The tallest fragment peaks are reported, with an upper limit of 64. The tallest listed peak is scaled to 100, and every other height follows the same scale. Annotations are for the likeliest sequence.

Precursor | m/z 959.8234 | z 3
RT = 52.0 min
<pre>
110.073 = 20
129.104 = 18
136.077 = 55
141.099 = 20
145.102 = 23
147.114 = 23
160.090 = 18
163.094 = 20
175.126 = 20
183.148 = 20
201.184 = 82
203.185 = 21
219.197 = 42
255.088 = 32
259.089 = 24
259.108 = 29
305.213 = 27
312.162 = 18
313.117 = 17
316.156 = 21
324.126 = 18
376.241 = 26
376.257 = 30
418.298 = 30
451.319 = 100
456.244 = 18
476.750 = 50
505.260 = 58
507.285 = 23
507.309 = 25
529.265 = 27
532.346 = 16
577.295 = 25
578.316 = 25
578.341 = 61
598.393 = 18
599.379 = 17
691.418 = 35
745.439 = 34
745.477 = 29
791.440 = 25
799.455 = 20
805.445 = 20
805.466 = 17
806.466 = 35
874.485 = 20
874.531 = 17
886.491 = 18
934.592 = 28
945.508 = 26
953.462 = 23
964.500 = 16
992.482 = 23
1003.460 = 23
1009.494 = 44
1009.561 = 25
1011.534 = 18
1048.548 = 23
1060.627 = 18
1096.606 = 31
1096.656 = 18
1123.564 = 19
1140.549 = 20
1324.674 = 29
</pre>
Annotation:
451.319: y(1)
598.393: y(2)
874.485: y(4)
376.257: b(1)
507.285: b(2)
578.316: b(3)
691.418: b(4)
805.445: b(5)
1009.494: b(7)
1140.549: b(8)
1324.674: b(10)
945.508: b(7)-CH4SO
992.482: b(7)-NH3
136.077: imm Y
305.213: tag ion
Proposed peptides:
- [+304.2054]-AMALNM[+15.9949]GMLASYDQSVEFFK[+304.2054] [near certain, 99%]
Formula: C114[13C]14H201N29[15N]2O37S3; Matched intensity: 28%; Backbone bonds with an ion: 11 of 19; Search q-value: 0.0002; Order taken from the database: M6-G7, L9-A10, S11-V16, E17-F18

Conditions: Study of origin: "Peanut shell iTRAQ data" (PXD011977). Sample species: Arachis hypogaea. The digesting enzyme was trypsin. Measurements were performed with TripleTOF 5600 as the instrument.